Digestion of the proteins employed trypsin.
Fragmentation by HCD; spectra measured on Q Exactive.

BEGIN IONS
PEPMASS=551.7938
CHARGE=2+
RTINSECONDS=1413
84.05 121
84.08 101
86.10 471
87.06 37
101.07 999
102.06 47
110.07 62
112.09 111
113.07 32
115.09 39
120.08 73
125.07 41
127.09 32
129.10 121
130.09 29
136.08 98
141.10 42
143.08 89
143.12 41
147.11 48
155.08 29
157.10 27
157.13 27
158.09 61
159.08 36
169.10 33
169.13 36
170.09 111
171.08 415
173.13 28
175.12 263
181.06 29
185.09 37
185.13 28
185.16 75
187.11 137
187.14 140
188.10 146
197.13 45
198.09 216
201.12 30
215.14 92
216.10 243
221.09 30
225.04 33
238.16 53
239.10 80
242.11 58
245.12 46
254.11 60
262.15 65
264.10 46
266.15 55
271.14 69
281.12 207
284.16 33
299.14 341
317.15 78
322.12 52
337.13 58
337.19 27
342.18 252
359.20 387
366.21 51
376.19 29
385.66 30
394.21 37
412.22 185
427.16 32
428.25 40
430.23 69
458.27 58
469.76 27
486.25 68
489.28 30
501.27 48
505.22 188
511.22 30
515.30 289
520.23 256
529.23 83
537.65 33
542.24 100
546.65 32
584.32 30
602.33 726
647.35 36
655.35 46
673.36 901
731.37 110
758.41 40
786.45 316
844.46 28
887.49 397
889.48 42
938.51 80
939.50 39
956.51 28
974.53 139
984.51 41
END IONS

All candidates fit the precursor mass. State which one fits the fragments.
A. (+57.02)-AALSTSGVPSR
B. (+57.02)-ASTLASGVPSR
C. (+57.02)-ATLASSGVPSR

Answer: B, (+57.02)-ASTLASGVPSR. b and y ions matched in the spectrum: 8 for A, 15 for B and 8 for C.

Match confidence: 85%
Interpreted peaks: immonium L/I = 86.10, a_1 = 101.07, immonium R-NH3 = 112.09, GV-CO internal = 129.10, GV internal = 157.10, LA-CO internal = 157.13, y_1-NH3 = 158.09, AS internal = 159.08, VP-CO internal = 169.13, y_1 = 175.12, PS internal = 185.09, LA internal = 185.13, TL-CO internal = 187.14, a_2 = 188.10, VP internal = 197.13, b_2-H2O = 198.09, TL internal = 215.14, b_2 = 216.10, y_2-NH3 = 245.12, y_2 = 262.15, VPS-H2O internal = 266.15, VPS internal = 284.16, b_3-H2O = 299.14, b_3 = 317.15, y_7++ = 337.19, y_3-NH3 = 342.18, y_3 = 359.20, b_4-H2O = 412.22, b_4 = 430.23, y_4 = 458.27, b_5 = 501.27, y_5 = 515.30, y_6-H2O = 584.32, y_6 = 602.33, y_7 = 673.36, y_8 = 786.45, y_9 = 887.49, y_10-H2O = 956.51, y_10 = 974.53